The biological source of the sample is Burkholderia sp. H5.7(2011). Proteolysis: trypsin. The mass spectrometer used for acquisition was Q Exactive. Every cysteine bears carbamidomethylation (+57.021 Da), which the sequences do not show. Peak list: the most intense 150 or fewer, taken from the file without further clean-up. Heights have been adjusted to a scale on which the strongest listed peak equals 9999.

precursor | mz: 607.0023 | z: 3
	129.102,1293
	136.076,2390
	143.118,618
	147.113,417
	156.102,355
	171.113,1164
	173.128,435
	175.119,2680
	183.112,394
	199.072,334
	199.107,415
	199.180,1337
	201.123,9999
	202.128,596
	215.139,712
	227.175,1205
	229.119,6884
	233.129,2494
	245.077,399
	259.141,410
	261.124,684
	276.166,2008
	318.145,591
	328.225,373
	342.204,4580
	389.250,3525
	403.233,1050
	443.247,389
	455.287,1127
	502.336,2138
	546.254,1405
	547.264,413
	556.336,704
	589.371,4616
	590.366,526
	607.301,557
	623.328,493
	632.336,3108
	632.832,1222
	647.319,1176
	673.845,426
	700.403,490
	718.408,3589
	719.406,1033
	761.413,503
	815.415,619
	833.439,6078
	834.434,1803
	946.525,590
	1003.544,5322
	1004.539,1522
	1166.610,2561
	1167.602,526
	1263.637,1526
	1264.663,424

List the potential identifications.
{"DILLTPYGLDESLLTR": "99%"}

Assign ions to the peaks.
mz,ion
201.123,a2
229.119,b2
833.439,y7
1003.544,y9
589.371,y5
342.204,b3
718.408,y6
389.250,y3
632.336,y11²⁺
175.119,y1
1166.610,y10
233.129,int. PY-CO
136.076,imm Y
502.336,y4
276.166,y2
1004.539,y9+i
546.254,int. PYGLD
199.180,int. IL-CO
632.832,y11²⁺+i
227.175,int. IL
171.113,int. GL
455.287,b4
719.406,y6+i
215.139,int. LT
556.336,b5
261.124,int. PY
143.118,int. GL-CO
202.128,a2+i
318.145,int. PYG
946.525,y8
623.328,y11-H2O²⁺
700.403,y6-H2O
673.845,y12-H2O²⁺
199.107,int. TP
259.141,y2-NH3
245.077,int. DE
443.247,int. ESLL
328.225,int. LLT

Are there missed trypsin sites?
None present.

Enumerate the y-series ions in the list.
y1, y2, y3, y4, y5, y6, y7, y8, y9, y10 and y11.

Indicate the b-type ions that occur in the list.
b2, b3, b4 and b5.